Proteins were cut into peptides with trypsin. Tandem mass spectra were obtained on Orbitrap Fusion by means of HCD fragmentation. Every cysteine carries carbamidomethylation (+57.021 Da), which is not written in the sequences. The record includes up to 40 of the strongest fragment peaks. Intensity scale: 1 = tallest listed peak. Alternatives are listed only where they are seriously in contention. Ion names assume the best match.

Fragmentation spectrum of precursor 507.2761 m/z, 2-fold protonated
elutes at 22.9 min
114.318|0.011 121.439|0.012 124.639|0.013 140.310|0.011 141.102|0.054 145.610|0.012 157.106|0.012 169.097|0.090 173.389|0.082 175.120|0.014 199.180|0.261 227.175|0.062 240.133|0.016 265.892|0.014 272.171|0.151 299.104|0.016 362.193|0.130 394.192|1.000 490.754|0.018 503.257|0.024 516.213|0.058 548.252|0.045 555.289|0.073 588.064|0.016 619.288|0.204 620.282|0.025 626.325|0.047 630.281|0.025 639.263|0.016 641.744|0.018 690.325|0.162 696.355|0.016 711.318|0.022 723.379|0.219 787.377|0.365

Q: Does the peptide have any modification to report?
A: Yes, the peptide carries oxidation on M6.

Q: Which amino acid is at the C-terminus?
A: Arginine, R.

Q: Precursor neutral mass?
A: In daltons, 1012.538, from (m/z − 1.00728) × 2.

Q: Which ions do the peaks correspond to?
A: 394.19 = y(7)^2+, 787.38 = y(7), 199.18 = a(2), 723.38 = y(7)-CH4SO, 619.29 = y(5), 690.33 = y(6), 272.17 = y(2), 362.19 = y(7)-CH4SO^2+, 169.10 = internal-PA, 555.29 = y(5)-CH4SO, 227.18 = b(2), 516.21 = internal-PAAM[Oxidation]E, 141.10 = internal-PA-CO, 626.33 = y(6)-CH4SO, 548.25 = y(4), 240.13 = internal-PAA, 175.12 = y(1)

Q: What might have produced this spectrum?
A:
1. LIPAAM[Oxidation]EPR, 99%

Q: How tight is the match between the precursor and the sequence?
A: Taking 507.2761 as the calculated m/z, the error equals +0.1 ppm.

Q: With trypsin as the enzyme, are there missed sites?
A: The peptide contains none.

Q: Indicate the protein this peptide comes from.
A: Carbon monoxide dehydrogenase large chain (cutL1, A0A0D8FW69), residues 199 to 207.